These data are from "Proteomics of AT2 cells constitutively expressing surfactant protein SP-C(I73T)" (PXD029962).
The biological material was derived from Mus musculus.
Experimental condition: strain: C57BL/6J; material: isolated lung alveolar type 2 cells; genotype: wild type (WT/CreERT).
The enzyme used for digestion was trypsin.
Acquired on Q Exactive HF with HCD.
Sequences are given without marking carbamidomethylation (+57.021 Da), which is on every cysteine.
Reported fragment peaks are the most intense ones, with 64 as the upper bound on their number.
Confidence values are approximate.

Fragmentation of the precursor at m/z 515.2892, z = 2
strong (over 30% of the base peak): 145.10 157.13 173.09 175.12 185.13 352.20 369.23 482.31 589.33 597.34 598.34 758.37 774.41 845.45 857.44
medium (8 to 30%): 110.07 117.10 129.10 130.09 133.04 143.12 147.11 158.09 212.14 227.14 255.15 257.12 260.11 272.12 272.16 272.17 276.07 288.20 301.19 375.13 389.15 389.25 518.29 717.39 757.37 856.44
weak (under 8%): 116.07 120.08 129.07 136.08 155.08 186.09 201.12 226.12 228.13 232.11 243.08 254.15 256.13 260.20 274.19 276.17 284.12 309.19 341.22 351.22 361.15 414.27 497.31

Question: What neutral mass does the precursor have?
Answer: The expression (m/z − 1.00728) × 2 evaluates to 1028.564 Da.

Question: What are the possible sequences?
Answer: ALAGQAELTR
Est. probability: 99%

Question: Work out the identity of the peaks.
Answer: 157.13 -> a2, 158.09 -> y1-17, 175.12 -> y1, 185.13 -> b2, 257.12 -> internal AGQ, 276.17 -> y2, 389.25 -> y3, 518.29 -> y4, 589.33 -> y5, 717.39 -> y6, 774.41 -> y7, 845.45 -> y8
Probable co-eluting peptide: TAVCDIPPR [z=2] - 173.09 -> b2, 272.16 -> b3, 272.17 -> y2, 369.23 -> y3, 482.31 -> y4, 597.34 -> y5, 757.37 -> y6, 856.44 -> y7